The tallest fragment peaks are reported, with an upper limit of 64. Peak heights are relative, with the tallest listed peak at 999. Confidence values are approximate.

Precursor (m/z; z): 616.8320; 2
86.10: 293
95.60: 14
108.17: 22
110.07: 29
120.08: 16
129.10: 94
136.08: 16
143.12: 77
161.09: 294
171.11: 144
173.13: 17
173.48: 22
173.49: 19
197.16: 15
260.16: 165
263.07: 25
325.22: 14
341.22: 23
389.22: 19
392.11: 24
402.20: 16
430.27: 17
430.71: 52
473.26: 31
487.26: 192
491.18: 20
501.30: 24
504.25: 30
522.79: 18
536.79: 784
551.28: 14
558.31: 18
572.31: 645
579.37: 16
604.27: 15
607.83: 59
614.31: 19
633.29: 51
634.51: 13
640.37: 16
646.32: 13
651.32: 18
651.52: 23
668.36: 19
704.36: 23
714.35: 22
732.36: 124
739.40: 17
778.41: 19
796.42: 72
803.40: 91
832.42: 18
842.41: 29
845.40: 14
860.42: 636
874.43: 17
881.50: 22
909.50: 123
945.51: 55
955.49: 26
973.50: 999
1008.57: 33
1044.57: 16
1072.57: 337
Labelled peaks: 973.50 -> b9, 536.79 -> b10 2+, 572.31 -> b11 2+, 860.42 -> b8, 1072.57 -> b10, 161.09 -> y2, 86.10 -> imm. L/I, 487.26 -> b9 2+, 260.16 -> y3, 171.11 -> internal VA, 732.36 -> b6, 909.50 -> b9-CH4SO, 803.40 -> b7, 143.12 -> internal VA-CO, 796.42 -> b8-CH4SO, 607.83 -> p-H2O 2+, 945.51 -> a9, 430.71 -> b8 2+, 633.29 -> b5, 1008.57 -> b10-CH4SO, 504.25 -> b4, 842.41 -> b8-H2O, 955.49 -> b9-H2O, 263.07 -> internal M(+15.99)D, 392.11 -> internal M(+15.99)DE, 501.30 -> y6, 704.36 -> a6, 341.22 -> internal VAGI, 714.35 -> b6-H2O, 491.18 -> internal M(+15.99)DEV, 668.36 -> b6-CH4SO, 389.22 -> b3, 832.42 -> a8, 739.40 -> b7-CH4SO, 430.27 -> y5, 402.20 -> b7 2+, 325.22 -> b3-CH4SO
Match: KLM(+15.99)DEVAGIVAA, 0.99
Modifications: oxidation on M3
Molecular formula: C53H93N13O18S
Calculated monoisotopic mass: 1231.6482 Da
Bonds covered: 9 of 11
Source protein: Cytosolic acyl coenzyme A thioester hydrolase (ACOT7, O00154)
Protein positions: 252-263
Protein's organism: Homo sapiens
Neutral mass: 1231.649 Da
Order taken from the database: K1-M3

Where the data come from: The biological material was derived from Homo sapiens. Recorded for this sample: run type: fraction series; strain: SK-N-MC expressing HLA-A*02:01; material: cells; health: Ewing sarcoma; treatment: interferon gamma; dose: 100 IU/mL; time: 24 h; extract: HLA class I peptides (bb7.2 immunoprecipitation); fraction: 3. Was there a digestion step? No, the peptides were measured without protease treatment. For these measurements the instrument was Orbitrap Fusion and fragmentation was done by HCD.